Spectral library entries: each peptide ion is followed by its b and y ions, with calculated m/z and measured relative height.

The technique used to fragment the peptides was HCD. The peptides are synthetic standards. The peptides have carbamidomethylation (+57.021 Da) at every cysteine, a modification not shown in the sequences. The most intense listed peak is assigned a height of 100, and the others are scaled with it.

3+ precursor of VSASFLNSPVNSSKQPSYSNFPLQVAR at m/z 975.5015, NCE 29
175.119: 15.4 [y1], 187.108: 13.0 [b2], 246.156: 14.3 [y2], 258.145: 5.7 [b3]
342.214: 4.2 [y6^2], 345.177: 14.0 [b4], 345.224: 8.3 [y3], 473.283: 7.7 [y4]
492.245: 11.1 [b5], 516.285: 5.5 [y9^2], 586.367: 4.4 [y5], 605.329: 9.6 [b6]
683.420: 71.9 [y6], 689.859: 18.2 [y12^2], 719.372: 7.7 [b7], 806.404: 11.4 [b8]
817.936: 6.3 [y14^2], 830.488: 20.8 [y7], 861.452: 5.9 [y15^2], 904.968: 6.1 [y16^2]
944.531: 26.1 [y8], 961.990: 11.3 [y17^2], 1011.524: 4.4 [y18^2], 1031.563: 42.7 [y9]
1060.050: 59.5 [y19^2], 1103.566: 35.5 [y20^2], 1160.588: 49.6 [y21^2], 1194.627: 17.1 [y10]
1217.130: 29.6 [y22^2], 1281.659: 13.1 [y11], 1290.640: 17.9 [b24^2], 1290.664: 17.9 [y23^2]
1334.180: 10.4 [y24^2], 1378.711: 100.0 [y12], 1506.770: 19.5 [y13]

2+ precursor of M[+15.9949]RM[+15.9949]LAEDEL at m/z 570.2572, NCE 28
132.102: 34.4 [y1], 261.145: 10.4 [y2], 282.635: 9.6 [b4^2], 318.154: 19.8 [b5^2]
376.171: 9.3 [y3], 382.675: 21.0 [b6^2], 440.189: 84.2 [b7^2], 451.179: 8.6 [b3]
504.710: 24.7 [b8^2], 505.214: 14.8 [y4], 564.263: 48.0 [b4], 576.251: 4.8 [y5]
635.300: 87.3 [b5], 764.343: 85.6 [b6], 879.370: 100.0 [b7], 992.472: 1.2 [y8]
1008.412: 77.8 [b8]

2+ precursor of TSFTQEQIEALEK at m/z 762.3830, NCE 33
147.113: 67.9 [y1], 189.087: 54.3 [b2], 276.155: 45.3 [y2], 336.155: 20.4 [b3]
389.239: 34.7 [y3], 437.203: 19.9 [b4], 460.277: 68.5 [y4], 565.262: 6.1 [b5]
589.319: 61.5 [y5], 594.809: 6.7 [y10^2], 702.403: 48.8 [y6], 830.462: 50.9 [y7]
959.504: 100.0 [y8], 1087.563: 49.9 [y9], 1135.527: 5.2 [b10], 1188.611: 92.1 [y10]
1335.679: 12.4 [y11]

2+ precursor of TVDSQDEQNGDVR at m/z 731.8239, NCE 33
175.119: 18.9 [y1], 201.123: 59.4 [b2], 274.187: 98.7 [y2], 316.150: 36.8 [b3]
403.182: 8.5 [b4], 446.236: 19.7 [y4], 560.279: 28.5 [y5], 688.337: 33.9 [y6]
817.380: 41.0 [y7], 932.407: 77.7 [y8], 1060.465: 26.2 [y9], 1147.497: 45.3 [y10]
1262.524: 100.0 [y11]

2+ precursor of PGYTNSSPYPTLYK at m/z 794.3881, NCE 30
147.113: 43.3 [y1], 155.081: 52.3 [b2], 310.176: 33.4 [y2], 318.145: 35.0 [b3]
419.193: 18.9 [b4], 423.260: 17.9 [y3], 621.361: 55.4 [y5], 707.299: 14.4 [b7]
717.351: 18.0 [y12^2], 804.352: 100.0 [b8], 881.477: 62.6 [y7], 967.416: 26.0 [b9]
968.509: 44.3 [y8], 1055.541: 26.6 [y9], 1169.584: 32.4 [y10], 1270.631: 32.9 [y11]

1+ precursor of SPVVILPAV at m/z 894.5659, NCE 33
185.092: 5.8 [b2], 189.123: 1.4 [y2], 284.160: 48.9 [b3], 286.176: 23.0 [y3]
383.229: 100.0 [b4], 399.260: 9.1 [y4], 496.313: 63.9 [b5], 512.344: 0.4 [y5]
609.397: 7.5 [b6], 706.450: 0.4 [b7]